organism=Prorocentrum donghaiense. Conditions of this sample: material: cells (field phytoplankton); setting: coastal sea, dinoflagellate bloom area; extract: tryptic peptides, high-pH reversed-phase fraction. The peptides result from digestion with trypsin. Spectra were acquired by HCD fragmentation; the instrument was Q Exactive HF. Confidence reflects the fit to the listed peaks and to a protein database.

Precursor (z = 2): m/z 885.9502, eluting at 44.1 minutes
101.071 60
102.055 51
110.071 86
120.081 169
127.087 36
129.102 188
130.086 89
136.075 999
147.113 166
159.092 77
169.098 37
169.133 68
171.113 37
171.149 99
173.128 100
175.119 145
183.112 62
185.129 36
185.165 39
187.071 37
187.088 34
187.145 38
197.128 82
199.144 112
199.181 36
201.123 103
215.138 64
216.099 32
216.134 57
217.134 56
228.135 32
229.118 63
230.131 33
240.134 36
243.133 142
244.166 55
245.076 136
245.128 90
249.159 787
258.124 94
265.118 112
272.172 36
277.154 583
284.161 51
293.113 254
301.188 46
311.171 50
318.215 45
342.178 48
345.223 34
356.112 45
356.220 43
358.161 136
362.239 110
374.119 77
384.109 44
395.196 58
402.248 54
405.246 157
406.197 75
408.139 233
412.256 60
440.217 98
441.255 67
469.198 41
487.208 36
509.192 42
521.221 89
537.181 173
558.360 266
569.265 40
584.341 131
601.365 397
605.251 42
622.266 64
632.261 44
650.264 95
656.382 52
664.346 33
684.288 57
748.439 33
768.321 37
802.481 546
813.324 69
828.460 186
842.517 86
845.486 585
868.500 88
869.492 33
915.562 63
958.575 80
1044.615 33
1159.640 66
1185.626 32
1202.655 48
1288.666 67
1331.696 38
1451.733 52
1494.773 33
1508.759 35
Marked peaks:
- imm(E), 102.055
- imm(F), 120.081
- y1-H2O, 129.102
- y1-NH3, 130.086
- imm(Y), 136.075
- y1, 147.113
- int PV-CO, 169.133
- int PV, 197.128
- int EL-CO, 215.138
- int PF-CO, 217.134
- int EL, 243.133
- int ED, 245.076
- int PF, 245.128
- a2, 249.159
- int YE-CO, 265.118
- b2, 277.154
- int PVS, 284.161
- int YE, 293.113
- y2-NH3, 301.188
- y2, 318.215
- int EDE-H2O, 356.112
- int DEL, 358.161
- int EDE, 374.119
- y3, 405.246
- int LYE, 406.197
- int YED, 408.139
- b3, 440.217
- int LYED, 521.221
- int YEDE, 537.181
- b4, 569.265
- y5-NH3, 584.341
- y5, 601.365
- b5, 684.288
- y6, 748.439
- b6, 813.324
- y7-NH3, 828.460
- y7, 845.486
- y8, 958.575
- y10-NH3, 1185.626
- y10, 1202.655
- y11, 1331.696
- y12, 1494.773
Peptide call: YLYEDELPFPVSK[Carbamyl]K
Confidence: 45%
Not ruled out: YLYEDEIPFPVSK[Carbamyl]K - 45%
Observed mass: 1769.886 Da